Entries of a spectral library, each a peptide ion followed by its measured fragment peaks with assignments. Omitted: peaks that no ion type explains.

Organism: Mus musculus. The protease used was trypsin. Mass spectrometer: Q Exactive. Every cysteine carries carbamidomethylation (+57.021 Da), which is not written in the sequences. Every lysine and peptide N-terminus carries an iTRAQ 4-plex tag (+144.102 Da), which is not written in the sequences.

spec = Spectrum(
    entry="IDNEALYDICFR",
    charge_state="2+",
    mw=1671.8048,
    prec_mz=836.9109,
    mz=np.array([120.081, 133.043, 136.076, 145.109, 158.093, 175.119, 230.077, 230.198, 244.093, 258.193, 274.122, 279.097, 280.112, 305.161, 308.106, 315.130, 322.187, 373.220, 392.182, 430.156, 459.269, 463.218, 465.191, 482.218, 487.263, 578.276, 588.313, 595.302, 616.306, 659.352, 687.343, 693.303, 710.328, 783.403, 800.429, 873.391, 986.476, 1057.512, 1078.522, 1168.549, 1186.559, 1283.570, 1300.598, 1398.598, 1415.621]),
    I=np.array([14, 7, 16, 50, 10, 45, 5, 12, 6, 14, 5, 9, 12, 13, 7, 8, 16, 32, 10, 9, 8, 5, 21, 11, 21, 5, 13, 100, 40, 4, 43, 6, 10, 5, 18, 25, 18, 34, 9, 4, 13, 6, 20, 7, 24]),
    ion=["immonium F", "immonium C(cam)", "immonium Y", "tag ion", "y1-NH3", "y1", "internal-DN", "a1", "internal-NE", "b1", "internal-IC", "internal-YD", "internal-CF-CO", "y2-NH3", "internal-CF", "internal-NEA", "y2", "b2", "internal-LYD", "internal-DNEA", "a3", "internal-ALYD", "y3-NH3", "y3", "b3", "y4-NH3", "a4", "y4", "b4", "a5", "b5", "y5-NH3", "y5", "b6-NH3", "b6", "y6", "y7", "y8", "b8", "y9-H2O", "y9", "y10-NH3", "y10", "y11-NH3", "y11"]
)
How sure: 0.99

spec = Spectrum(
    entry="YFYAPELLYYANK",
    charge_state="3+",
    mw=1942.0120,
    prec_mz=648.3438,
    mz=np.array([120.081, 136.076, 145.108, 199.108, 199.181, 207.113, 227.103, 227.175, 235.108, 249.160, 277.155, 280.179, 291.215, 299.139, 308.173, 327.134, 340.187, 388.232, 405.258, 427.247, 455.242, 458.284, 459.268, 476.295, 590.311, 618.305, 622.332, 639.359, 661.348, 689.343, 785.398, 802.423, 887.444, 915.436, 1000.527, 1028.520, 1141.607]),
    I=np.array([3, 60, 10, 4, 2, 4, 15, 2, 2, 5, 3, 2, 31, 13, 11, 4, 5, 9, 38, 2, 18, 1, 4, 56, 17, 47, 4, 47, 5, 100, 3, 27, 4, 45, 2, 12, 2]),
    ion=["immonium F", "immonium Y", "tag ion", "internal-PE-CO", "internal-LL-CO", "internal-YA-CO", "internal-PE", "internal-LL", "internal-YA", "internal-LY-CO", "internal-LY", "a1", "y1", "internal-YY-CO", "b1", "internal-YY", "internal-PEL", "y2-NH3", "y2", "a2", "b2", "y3-H2O", "y3-NH3", "y3", "a3", "b3", "y4-NH3", "y4", "a4", "b4", "y5-NH3", "y5", "a6", "b6", "a7", "b7", "b8"]
)
How sure: 0.99

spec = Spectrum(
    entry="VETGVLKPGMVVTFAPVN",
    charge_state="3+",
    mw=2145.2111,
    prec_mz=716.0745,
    mz=np.array([120.081, 133.061, 145.109, 244.177, 329.182, 508.323, 531.289, 585.362, 630.360, 650.882, 700.416, 749.949, 791.468, 1015.641]),
    I=np.array([100, 24, 62, 17, 41, 37, 16, 20, 20, 68, 70, 30, 53, 22]),
    ion=["immonium F", "y1", "tag ion", "b1", "y3", "b7++", "b4", "b9++", "b5", "b10++", "b11++", "b12++", "b13-H2O++", "b7"]
)
How sure: 0.99